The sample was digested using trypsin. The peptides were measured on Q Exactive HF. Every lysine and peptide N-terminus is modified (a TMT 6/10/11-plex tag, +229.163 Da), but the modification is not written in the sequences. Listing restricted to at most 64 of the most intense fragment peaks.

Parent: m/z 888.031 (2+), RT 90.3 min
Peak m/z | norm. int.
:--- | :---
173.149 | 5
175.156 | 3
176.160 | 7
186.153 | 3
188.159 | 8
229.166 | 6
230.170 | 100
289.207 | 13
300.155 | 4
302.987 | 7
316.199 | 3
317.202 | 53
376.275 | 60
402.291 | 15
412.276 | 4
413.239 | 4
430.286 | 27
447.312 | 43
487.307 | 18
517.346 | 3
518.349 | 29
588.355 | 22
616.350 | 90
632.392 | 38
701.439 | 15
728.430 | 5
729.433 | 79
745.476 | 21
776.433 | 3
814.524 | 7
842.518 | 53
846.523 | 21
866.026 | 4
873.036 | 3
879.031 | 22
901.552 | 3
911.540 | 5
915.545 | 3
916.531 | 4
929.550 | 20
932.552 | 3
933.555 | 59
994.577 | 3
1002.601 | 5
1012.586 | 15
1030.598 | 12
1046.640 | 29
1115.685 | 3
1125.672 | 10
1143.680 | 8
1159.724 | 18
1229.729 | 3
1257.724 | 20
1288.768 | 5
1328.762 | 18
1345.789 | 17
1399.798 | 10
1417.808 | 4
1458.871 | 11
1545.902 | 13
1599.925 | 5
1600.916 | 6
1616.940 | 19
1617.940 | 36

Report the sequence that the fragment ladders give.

Precursor neutral mass is 1774.047 Da (m/z 888.031, charge state 2+).

y-ion series, C-terminus onward, starting at 19.018 (water plus a proton):
y1 376.275: +357.257 = K(+229.16)
y2 447.312: +71.037 = A
y3 518.349: +71.037 = A
y4 632.392: +114.043 = N
y5 745.476: +113.084 = L/I
y6 846.523: +101.047 = T
y7 933.555: +87.032 = S
y8 1046.640: +113.085 = L/I
y9 1159.724: +113.084 = L/I
y10 1288.768: +129.044 = E
y11 1345.789: +57.021 = G
y12 1458.871: +113.082 = L/I
Difference between MH+ and the last y ion: 316.18 = S with the terminal +229.16

We read the b series from the N-terminus, starting from a proton (1.007):
b1 317.202: +316.195 = S with the terminal +229.16
b2 430.286: +113.084 = L/I
b3 487.307: +57.021 = G
b4 616.350: +129.043 = E
b5 729.433: +113.083 = L/I
b6 842.518: +113.085 = L/I
b7 929.550: +87.032 = S
b8 1030.598: +101.048 = T
b9 1143.680: +113.082 = L/I
b10 1257.724: +114.044 = N
b11 1328.762: +71.038 = A
b12 1399.798: +71.036 = A
MH+ - H2O - last b ion: 357.25 = K(+229.16)

The matching sequence is SLGELISTLNAAK, which has a calculated mass of 1774.061 Da. These steps cannot tell L from I.

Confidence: 99%
Peaks accounted for: tag ion = 230.170, b4 = 616.350, b5 = 729.433, y1 = 376.275, y7 = 933.555, b1 = 317.202, b6 = 842.518, y2 = 447.312, y4 = 632.392, y3 = 518.349, y8 = 1046.640, b2 = 430.286, a4 = 588.355, precursor-H2O^2+ = 879.031, y5 = 745.476, y6 = 846.523, b7 = 929.550, b10 = 1257.724, b3 = 487.307, y9 = 1159.724, b11 = 1328.762, y11 = 1345.789, a2 = 402.291, b8-H2O = 1012.586, a5 = 701.439, a1 = 289.207, b8 = 1030.598, y12 = 1458.871, b9-H2O = 1125.672, b12 = 1399.798, b9 = 1143.680, a6 = 814.524, b7-H2O = 911.540, y10 = 1288.768, a8 = 1002.601, y7-NH3 = 916.531, b2-H2O = 412.276, int. LGE = 300.155, int. LGEL = 413.239, a10 = 1229.729, y7-H2O = 915.545, a9 = 1115.685, a7 = 901.552